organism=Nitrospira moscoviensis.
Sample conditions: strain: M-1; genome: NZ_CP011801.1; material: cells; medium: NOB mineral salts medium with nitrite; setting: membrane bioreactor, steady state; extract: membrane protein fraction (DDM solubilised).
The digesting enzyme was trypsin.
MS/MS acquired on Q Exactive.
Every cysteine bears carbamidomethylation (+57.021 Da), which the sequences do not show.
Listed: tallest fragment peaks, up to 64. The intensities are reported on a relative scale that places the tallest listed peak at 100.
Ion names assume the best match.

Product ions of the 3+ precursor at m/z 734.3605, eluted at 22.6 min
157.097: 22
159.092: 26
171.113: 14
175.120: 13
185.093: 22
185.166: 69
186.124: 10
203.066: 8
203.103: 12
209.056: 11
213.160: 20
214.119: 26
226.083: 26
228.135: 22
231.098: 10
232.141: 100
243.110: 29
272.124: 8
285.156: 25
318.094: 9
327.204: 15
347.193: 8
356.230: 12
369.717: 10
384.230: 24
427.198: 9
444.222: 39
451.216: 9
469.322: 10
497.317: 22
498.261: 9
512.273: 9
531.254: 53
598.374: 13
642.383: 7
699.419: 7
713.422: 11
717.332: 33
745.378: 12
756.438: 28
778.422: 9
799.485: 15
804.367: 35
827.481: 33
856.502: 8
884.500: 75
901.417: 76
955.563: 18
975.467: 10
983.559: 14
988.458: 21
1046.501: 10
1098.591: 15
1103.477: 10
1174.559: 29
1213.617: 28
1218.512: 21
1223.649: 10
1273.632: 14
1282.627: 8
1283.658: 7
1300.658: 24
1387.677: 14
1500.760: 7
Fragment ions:
- y1+, 175.120
- y2+, 232.141
- y4+, 444.222
- y5+, 531.254
- y6+, 717.332
- y7+, 804.367
- y8+, 901.417
- y8++, 451.216
- y9+, 988.458
- y10+, 1103.477
- y11+, 1218.512
- b3+, 384.230
- b4+, 497.317
- b5+, 598.374
- b6+, 699.419
- b7+, 756.438
- b8+, 827.481
- b9+, 884.500
- b10+, 983.559
- b11+, 1098.591
- b12+, 1213.617
- b13+, 1300.658
- y4-NH3+, 427.198
- b7-H2O++, 369.717
- b13-H2O+, 1282.627
- a8+, 799.485
- a9+, 856.502
- int(GV), 157.097
- int(SP), 185.093
- int(DS), 203.066
- int(TT), 203.103
- int(VQ), 228.135
- int(GVD), 272.124
- int(GAGV), 285.156
- int(DDS), 318.094
- imm. W, 159.092
Candidate peptides:
1. RVQLTTGAGVDDSPSWSPDGR [firm, 99%]
Elemental formula: C92H145N29O34
Monoisotopic mass: 2200.0509 Da
Bond coverage: 17 of 20
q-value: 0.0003
Taxon: Nitrospira moscoviensis
Measured neutral mass: 2200.060 Da